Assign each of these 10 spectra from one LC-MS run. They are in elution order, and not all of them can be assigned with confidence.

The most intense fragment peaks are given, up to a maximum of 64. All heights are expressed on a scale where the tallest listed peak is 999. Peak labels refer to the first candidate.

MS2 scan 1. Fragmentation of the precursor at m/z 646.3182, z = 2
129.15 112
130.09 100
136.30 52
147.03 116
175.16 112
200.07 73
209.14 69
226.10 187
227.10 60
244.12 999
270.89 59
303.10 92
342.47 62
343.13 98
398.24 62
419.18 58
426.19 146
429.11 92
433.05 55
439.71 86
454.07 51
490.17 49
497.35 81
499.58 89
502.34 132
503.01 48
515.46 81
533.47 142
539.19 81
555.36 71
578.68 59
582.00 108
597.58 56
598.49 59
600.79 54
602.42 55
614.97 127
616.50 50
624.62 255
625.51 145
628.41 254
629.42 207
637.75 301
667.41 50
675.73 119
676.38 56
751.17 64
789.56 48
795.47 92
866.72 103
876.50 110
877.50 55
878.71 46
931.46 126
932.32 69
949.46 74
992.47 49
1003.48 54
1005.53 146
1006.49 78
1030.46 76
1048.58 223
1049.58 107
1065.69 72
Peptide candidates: no confident match

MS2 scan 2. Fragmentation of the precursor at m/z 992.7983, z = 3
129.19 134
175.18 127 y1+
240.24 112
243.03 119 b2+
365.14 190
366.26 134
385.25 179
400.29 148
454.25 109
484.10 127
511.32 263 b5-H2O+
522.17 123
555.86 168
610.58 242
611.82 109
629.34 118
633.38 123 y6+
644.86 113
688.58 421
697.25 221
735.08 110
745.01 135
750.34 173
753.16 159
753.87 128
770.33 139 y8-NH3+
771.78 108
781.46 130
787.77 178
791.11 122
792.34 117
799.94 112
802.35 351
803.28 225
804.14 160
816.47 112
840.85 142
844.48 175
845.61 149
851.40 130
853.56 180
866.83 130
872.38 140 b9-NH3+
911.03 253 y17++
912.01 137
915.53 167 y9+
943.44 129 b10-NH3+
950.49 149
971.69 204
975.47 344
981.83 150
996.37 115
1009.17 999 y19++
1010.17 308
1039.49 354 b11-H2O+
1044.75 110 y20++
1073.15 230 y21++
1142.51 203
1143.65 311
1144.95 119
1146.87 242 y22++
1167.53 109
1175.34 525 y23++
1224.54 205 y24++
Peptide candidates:
1. ELGTQVGM(ox)GAPVSEPDYGQ(deam)QKGPNDTAGR - very low
2. ELGTQVGM(ox)GAPVSEPDYGQQ(deam)KGPNDTAGR - very low
3. ELGTQVGM(ox)GAPVSEPDYGQQKGPNDTAGR picked at isotope +1 - very low

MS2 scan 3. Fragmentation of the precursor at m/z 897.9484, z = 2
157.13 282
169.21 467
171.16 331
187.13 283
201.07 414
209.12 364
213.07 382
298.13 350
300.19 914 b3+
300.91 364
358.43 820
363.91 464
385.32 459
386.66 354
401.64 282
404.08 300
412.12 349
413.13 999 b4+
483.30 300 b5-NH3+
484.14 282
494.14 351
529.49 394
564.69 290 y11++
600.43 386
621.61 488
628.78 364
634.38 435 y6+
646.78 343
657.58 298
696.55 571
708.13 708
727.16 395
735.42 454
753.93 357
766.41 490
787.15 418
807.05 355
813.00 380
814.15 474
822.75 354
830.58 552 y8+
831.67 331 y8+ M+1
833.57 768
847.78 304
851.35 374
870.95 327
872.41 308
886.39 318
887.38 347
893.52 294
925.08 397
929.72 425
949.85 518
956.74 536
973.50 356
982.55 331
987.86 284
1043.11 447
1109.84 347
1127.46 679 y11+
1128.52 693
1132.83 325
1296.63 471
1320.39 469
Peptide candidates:
1. (carb)-AANISPAPAEPVEAGTEK - low

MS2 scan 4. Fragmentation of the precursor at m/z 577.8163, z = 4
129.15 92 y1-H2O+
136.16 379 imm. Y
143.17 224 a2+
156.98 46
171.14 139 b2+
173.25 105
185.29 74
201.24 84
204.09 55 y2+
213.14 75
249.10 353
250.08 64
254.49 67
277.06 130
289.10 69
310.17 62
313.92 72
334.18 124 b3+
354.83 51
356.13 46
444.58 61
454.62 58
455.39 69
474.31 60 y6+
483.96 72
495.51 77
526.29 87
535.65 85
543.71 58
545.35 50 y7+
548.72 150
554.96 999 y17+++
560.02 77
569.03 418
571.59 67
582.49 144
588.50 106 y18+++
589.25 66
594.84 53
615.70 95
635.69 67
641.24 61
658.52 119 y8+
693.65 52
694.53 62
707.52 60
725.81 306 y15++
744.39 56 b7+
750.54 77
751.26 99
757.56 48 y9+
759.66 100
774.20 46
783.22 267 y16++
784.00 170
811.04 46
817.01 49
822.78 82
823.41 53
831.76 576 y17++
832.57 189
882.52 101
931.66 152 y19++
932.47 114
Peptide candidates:
1. AVYIVTPN(deam)GLHRDNVLAAAGAGK - low
2. AVYIVTPNGLHRDN(deam)VLAAAGAGK - very low

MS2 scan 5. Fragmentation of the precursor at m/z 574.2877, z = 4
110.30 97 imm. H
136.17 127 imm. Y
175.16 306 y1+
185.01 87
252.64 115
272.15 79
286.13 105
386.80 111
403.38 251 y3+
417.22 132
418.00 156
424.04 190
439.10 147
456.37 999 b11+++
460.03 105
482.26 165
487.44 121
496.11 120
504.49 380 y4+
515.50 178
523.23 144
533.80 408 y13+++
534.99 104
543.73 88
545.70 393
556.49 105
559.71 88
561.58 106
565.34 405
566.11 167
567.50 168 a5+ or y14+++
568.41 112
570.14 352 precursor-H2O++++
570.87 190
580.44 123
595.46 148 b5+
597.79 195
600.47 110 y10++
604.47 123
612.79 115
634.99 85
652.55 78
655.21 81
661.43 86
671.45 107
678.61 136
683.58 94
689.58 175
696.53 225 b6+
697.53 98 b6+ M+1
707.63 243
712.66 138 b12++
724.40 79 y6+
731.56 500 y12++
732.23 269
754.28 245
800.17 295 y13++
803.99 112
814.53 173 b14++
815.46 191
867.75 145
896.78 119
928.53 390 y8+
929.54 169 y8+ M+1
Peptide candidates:
1. DRPLLTHFDRN(deam)GFGYTLDR - high
Intensity explained: 46%

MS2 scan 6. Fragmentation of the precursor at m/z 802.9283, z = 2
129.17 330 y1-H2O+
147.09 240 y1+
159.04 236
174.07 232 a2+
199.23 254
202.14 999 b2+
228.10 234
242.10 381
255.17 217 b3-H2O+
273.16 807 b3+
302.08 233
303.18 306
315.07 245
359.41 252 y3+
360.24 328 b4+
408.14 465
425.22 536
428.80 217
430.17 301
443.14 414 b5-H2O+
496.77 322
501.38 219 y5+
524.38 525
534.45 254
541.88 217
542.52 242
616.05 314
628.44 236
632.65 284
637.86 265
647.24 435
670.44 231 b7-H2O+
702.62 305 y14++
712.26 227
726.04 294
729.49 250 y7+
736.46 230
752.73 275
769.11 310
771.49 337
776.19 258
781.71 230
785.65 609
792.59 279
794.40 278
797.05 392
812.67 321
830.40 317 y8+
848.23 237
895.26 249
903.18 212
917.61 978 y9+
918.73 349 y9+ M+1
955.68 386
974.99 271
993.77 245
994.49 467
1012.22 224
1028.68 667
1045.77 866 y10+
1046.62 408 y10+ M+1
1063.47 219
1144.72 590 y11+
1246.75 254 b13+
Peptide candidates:
1. NSASTVQSTLN(deam)AAVLK - very high
Intensity explained: 38%

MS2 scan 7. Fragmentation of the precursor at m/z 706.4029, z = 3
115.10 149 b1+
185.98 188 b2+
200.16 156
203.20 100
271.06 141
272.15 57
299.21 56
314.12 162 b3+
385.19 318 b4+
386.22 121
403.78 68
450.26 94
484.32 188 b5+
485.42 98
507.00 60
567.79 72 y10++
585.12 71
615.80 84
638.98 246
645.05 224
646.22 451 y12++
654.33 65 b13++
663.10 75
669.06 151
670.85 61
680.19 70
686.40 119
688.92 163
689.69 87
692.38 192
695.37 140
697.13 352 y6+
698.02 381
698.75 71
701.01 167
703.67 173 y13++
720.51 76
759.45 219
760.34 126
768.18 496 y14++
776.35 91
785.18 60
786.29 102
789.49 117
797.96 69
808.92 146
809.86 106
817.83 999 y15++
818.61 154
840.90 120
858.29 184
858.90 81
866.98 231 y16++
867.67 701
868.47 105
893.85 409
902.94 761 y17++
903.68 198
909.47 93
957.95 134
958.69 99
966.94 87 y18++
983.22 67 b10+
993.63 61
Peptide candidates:
1. (carb)-AAQAVVEDGVARPILVGRPR - high
Intensity explained: 42%

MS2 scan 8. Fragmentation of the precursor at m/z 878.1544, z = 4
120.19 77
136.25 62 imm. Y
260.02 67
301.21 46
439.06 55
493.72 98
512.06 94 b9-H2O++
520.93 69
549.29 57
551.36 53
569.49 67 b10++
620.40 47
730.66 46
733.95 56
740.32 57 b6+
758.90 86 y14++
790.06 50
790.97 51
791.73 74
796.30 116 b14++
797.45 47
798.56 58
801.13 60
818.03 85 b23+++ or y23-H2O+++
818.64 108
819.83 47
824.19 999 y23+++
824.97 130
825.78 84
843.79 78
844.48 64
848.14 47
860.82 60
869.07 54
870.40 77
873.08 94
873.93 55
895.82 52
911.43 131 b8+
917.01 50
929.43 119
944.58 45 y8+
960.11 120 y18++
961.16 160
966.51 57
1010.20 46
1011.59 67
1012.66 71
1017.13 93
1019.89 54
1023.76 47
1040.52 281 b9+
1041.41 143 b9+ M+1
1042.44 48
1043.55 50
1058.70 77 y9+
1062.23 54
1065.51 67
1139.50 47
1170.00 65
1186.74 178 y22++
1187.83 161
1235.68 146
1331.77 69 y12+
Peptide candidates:
1. FYRGDTGNEPPENLSDEAGKAAMNTYFSEGLK picked at isotope +1 - moderate
2. FYRGDTGNEPPEN(deam)LSDEAGKAAMNTYFSEGLK - very low

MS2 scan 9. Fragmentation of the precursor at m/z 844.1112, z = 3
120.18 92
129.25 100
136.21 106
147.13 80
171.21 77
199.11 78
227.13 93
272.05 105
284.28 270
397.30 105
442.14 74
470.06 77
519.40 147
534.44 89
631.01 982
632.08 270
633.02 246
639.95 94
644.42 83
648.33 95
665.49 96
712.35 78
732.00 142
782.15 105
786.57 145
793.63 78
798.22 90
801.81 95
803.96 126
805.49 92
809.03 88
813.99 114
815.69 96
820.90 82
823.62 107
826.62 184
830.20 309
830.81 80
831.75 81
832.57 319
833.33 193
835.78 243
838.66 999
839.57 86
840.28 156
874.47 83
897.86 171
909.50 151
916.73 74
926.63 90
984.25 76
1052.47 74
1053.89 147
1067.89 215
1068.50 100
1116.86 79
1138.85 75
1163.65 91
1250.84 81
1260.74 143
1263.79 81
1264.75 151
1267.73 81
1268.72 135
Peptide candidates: none found

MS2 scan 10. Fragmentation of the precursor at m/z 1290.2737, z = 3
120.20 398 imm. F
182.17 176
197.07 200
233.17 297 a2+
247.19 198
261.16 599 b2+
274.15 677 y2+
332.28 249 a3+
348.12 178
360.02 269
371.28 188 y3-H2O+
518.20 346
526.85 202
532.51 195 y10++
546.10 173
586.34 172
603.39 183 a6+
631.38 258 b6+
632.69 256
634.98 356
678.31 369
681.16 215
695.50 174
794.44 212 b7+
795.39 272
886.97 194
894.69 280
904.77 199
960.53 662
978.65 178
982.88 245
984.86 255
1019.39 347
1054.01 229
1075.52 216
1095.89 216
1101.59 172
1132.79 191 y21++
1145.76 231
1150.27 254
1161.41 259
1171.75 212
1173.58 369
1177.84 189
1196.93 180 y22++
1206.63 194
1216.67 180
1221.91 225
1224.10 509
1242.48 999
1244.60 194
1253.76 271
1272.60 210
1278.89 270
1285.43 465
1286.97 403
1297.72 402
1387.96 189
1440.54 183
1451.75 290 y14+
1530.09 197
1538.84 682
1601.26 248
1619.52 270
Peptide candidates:
1. LFVEAAYPEDEIVEITEPGEWVSDSDTGTKN(deam)GDVR - moderate

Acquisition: The sample was taken from Methylorubrum extorquens PA1. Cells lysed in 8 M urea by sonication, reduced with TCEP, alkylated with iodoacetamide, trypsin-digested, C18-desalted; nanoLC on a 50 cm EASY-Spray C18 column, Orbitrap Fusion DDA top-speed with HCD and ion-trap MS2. Sample details: strain: PA1; material: bacterial cells; setting: in planta (Arabidopsis thaliana phyllosphere). Peptides were generated by digestion with trypsin. The measurements used Orbitrap Fusion as the mass spectrometer and HCD for fragmentation. Fragments were measured at unit resolution, so match them within 0.5 m/z.